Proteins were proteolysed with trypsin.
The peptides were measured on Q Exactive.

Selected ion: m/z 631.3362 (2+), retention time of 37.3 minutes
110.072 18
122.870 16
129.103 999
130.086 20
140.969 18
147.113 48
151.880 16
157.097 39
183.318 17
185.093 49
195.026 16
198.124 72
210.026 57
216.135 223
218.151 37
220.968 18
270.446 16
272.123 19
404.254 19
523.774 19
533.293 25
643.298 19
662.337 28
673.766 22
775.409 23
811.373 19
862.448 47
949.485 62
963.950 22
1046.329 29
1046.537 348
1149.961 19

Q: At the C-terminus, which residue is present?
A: Lysine, K.

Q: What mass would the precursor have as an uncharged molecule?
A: 1260.658 Da. Working: subtract the proton mass 1.00728 from the m/z, then multiply by 2.

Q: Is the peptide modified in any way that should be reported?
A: No, none to report.

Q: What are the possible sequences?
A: SKPSSLEESVAK 0.99

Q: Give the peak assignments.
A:
147.113: y1 +K
218.151: y2 +A
404.254: y4 +SV
533.293: y5 +E
662.337: y6 +E
775.409: y7 +L
862.448: y8 +S
949.485: y9 +S
1046.537: y10 +P
523.774: y10++
216.135: b2 +SK
129.103: y1-H2O
130.086: y1-NH3
198.124: b2-H2O
157.097: internal-PS-CO
185.093: internal-PS
272.123: internal-PSS
643.298: internal-PSSLEE

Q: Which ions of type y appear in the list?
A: y1, y2, y4, y5, y6, y7, y8, y9 and y10.

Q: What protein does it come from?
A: 40S ribosomal protein S7 (LtaPh_0104300, A0A640K785, Leishmania tarentolae), residues 14 to 25.

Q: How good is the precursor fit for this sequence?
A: The mass error is +1.3 ppm, as the calculated m/z is 631.3353.